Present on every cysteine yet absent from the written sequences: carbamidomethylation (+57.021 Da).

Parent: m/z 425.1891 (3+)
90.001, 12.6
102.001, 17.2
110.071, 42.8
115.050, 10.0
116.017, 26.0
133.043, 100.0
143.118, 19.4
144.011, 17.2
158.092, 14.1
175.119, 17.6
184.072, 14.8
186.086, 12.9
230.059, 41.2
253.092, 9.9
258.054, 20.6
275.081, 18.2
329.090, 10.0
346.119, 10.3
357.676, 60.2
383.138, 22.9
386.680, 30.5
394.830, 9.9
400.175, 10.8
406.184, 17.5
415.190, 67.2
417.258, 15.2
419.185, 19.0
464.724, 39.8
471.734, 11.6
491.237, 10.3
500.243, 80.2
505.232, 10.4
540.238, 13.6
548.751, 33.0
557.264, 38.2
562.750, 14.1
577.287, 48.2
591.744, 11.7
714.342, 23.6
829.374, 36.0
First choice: CNAVDHCK(+114.04)R
Posterior probability: 0.99
Alternatives: none found
Elemental formula: C48H80N20O17S2; Bonds covered: 8 of 8; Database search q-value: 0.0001; Protein's organism: Mus musculus
Peak annotations:
immonium H: 110.071
a1: 133.043
y1-NH3: 158.092
y1: 175.119
internal NA: 186.086
internal DH: 253.092
b2-NH3: 258.054
b2: 275.081
b3-NH3: 329.090
b3: 346.119
y4++: 357.676
y5-H2O++: 406.184
y5++: 415.190
y2: 417.258
precursor-H2O+++: 419.185
y6++: 464.724
y7-H2O++: 491.237
y7++: 500.243
internal HCK(+114.04): 540.238
y8-NH3++: 548.751
y8++: 557.264
y3: 577.287
y4: 714.342
y5: 829.374

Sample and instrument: Taxon: Mus musculus. Conditions of this sample: material: macrophages; treatment: interleukin-4; extract: K-ε-GG ubiquitin remnant peptide enrichment. Enzymatic digestion was performed using trypsin. Spectra from Q Exactive, fragmentation method HCD.